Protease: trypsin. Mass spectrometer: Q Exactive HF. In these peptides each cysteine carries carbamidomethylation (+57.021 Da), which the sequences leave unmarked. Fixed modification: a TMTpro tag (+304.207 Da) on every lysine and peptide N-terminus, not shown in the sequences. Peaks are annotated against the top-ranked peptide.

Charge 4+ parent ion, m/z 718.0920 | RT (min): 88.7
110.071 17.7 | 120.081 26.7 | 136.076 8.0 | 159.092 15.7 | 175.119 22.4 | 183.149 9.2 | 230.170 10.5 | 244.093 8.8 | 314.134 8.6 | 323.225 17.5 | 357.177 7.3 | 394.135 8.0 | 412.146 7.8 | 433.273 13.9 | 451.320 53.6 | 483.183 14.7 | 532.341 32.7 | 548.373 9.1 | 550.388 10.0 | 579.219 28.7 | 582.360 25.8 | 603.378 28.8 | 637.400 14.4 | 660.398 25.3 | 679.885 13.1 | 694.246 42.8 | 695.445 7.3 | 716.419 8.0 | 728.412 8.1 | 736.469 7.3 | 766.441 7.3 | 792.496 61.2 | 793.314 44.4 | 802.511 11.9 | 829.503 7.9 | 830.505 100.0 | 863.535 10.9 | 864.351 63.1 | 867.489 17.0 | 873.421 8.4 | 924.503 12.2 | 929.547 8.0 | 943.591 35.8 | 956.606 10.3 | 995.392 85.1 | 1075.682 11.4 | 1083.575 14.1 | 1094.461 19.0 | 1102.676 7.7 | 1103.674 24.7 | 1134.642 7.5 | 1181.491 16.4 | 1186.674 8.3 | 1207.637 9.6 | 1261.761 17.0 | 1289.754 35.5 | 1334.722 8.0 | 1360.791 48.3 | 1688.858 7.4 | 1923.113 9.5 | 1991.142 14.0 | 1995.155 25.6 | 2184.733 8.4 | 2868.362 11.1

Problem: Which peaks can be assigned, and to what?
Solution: y1 at 175.12, internal QD at 244.09, internal IQD at 357.18, b2 at 433.27, b3 at 532.34, y4 at 579.22, b4 at 603.38, b5 at 660.40, y5 at 694.25, y6 at 793.31, a7 at 802.51, b7 at 830.51, y7 at 864.35, b8 at 943.59, y8 at 995.39, y9 at 1094.46, y10 at 1181.49, b10 at 1186.67, b14 at 1688.86

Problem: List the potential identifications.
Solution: GAVAGGLIQDLDNCSVMAVDCEDR (99%)

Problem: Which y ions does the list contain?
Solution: y1, y4, y5, y6, y7, y8, y9 and y10.

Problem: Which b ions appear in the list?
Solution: b2, b3, b4, b5, b7, b8, b10 and b14.

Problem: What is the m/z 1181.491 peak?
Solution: It is y10 at m/z 1181.491: the last 10 residues (SVMAVDCEDR), charge 1+.